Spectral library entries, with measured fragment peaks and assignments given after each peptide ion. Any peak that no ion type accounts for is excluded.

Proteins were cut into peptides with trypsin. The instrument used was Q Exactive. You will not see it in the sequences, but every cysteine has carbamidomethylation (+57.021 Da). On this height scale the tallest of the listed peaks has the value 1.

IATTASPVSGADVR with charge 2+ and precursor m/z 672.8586
```
(157.134, 0.11) [a2]
(173.092, 0.07) [internal-AT]
(175.119, 0.10) [y1]
(185.128, 0.31) [b2]
(256.130, 0.09) [internal-ASP]
(274.187, 0.61) [y2]
(369.214, 0.10) [b4-H2O]
(604.310, 0.27) [y6]
(800.432, 1.00) [y8]
(887.461, 0.54) [y9]
(956.494, 0.15) [b11]
(958.497, 0.26) [y10]
(1059.535, 0.13) [y11]
(1160.589, 0.13) [y12]
```
Probability: 0.99